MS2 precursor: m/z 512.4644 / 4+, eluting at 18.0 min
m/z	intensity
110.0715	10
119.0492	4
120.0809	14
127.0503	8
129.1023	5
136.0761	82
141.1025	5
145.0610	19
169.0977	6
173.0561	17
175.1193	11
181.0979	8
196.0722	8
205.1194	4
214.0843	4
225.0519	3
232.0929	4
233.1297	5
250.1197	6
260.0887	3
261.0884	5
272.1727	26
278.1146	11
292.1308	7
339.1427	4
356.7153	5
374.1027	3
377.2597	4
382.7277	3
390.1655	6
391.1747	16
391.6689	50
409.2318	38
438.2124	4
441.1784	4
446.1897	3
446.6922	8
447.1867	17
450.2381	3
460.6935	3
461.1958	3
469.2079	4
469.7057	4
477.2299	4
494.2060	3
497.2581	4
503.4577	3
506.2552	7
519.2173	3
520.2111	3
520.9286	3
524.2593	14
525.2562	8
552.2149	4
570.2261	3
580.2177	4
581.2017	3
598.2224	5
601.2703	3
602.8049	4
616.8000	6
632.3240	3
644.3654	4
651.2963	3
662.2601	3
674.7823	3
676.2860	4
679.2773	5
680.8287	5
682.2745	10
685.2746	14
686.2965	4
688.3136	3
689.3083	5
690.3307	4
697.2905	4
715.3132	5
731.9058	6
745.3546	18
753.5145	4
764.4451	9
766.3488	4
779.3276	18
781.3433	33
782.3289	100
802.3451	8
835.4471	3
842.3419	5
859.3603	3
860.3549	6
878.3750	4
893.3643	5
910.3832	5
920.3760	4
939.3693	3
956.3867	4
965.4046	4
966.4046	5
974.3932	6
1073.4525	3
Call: DGSSNHVYNYQ[+0.9840]PC[+57.0215]DHPR
ID confidence: 75%
Peaks accounted for: H immonium = 110.0715, Y immonium = 136.0761, a(2) = 145.0610, b(2) = 173.0561, y(1) = 175.1193, y(3) 2+ = 205.1194, a(3) = 232.0929, internal YN-CO = 250.1197, b(3) = 260.0887, y(2) = 272.1727, internal YN = 278.1146, internal SNH = 339.1427, internal YQ[+0.9840]P = 390.1655, y(6) 2+ = 391.1747, y(3) = 409.2318, internal SNHV = 438.2124, internal YNY = 441.1784, y(7)-H2O 2+ = 446.6922, y(7)-NH3 2+ = 447.1867, y(4) = 524.2593, a(6) = 570.2261, b(6)-H2O = 580.2177, b(6)-NH3 = 581.2017, b(6) = 598.2224, b(7)-H2O = 679.2773, b(7) = 697.2905, y(6) = 781.3433, b(8)-H2O = 842.3419, b(8) = 860.3549, y(7)-NH3 = 893.3643, y(7) = 910.3832, b(9)-H2O = 956.3867, y(16) 2+ = 966.4046, b(9) = 974.3932, y(8) = 1073.4525

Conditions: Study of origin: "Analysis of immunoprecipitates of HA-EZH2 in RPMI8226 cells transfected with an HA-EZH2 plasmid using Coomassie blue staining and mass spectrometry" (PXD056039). Sampled organism(s): Homo sapiens. Sample details: strain: RPMI8226; material: myeloma cell line immunoprecipitate; genotype: transfected with HA-EZH2 plasmid; treatment: anti-HA immunoprecipitation (bait HA-EZH2); extract: anti-HA immunoprecipitate, SDS-PAGE gel band, trypsin digest. The digesting enzyme was trypsin. MS instrument: LTQ Orbitrap | fragmentation: HCD.